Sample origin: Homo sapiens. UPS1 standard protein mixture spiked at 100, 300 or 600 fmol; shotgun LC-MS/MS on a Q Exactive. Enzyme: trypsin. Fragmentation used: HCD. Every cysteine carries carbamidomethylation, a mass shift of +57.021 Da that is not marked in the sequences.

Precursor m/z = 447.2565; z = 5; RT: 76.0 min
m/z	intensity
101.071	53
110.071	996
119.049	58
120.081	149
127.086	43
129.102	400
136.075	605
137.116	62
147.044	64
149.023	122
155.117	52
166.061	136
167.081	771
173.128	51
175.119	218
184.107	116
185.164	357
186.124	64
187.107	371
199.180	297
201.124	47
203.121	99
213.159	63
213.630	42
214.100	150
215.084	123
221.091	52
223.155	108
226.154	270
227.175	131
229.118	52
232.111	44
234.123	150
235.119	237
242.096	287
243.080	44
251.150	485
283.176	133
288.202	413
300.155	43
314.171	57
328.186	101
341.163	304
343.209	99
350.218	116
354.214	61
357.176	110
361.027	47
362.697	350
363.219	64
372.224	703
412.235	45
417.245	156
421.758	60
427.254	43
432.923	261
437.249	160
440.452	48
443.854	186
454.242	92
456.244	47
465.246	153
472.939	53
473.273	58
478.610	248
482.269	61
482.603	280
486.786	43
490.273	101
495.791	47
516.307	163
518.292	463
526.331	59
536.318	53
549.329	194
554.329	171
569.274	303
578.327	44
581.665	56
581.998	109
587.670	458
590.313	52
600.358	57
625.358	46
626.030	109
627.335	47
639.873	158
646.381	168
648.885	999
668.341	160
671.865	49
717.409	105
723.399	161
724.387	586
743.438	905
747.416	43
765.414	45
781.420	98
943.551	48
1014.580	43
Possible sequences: {"QMVIDVLHPGKATVPKTEIR": "99%"}
PTMs: none; Formula: C99H170N28O28S; Explained intensity: 61%; Bond coverage: 16 of 19; Measured neutral mass: 2231.246 Da; Order not fixed by the main ion series: Q1-V3, G10-K11
What each peak is: a1 (101.071), imm(H) (110.071), int. TV-CO (173.128), y1 (175.119), int. VI-CO (185.164), int. GK (186.124), int. TV (201.124), int. VI (213.159), int. LH-CO (223.155), int. PK (226.154), int. ID (229.118), a2 (232.111), int. HP (235.119), b2-H2O (242.096), b2-NH3 (243.080), int. LH (251.150), int. PGK (283.176), y2 (288.202), int. VID (328.186), b3-H2O (341.163), int. VLH (350.218), int. PGKA (354.214), y6-H2O++ (363.219), y6++ (372.224), y3 (417.245), y7++ (421.758), int. VIDV (427.254), y12+++ (432.923), precursor-NH3^5 (443.854), b4-H2O (454.242), int. PKTE (456.244), int. DVLH (465.246), y13+++ (478.610), y14+++ (516.307), y4 (518.292), y15+++ (549.329), int. PGKATV (554.329), b5-H2O (569.274), y16+++ (587.670), y11++ (600.358), y17+++ (625.358), y12-H2O++ (639.873), y5 (646.381), y12++ (648.885), b6-H2O (668.341), y13++ (717.409), y6 (743.438), b7-H2O (781.420), y8 (943.551), y9 (1014.580)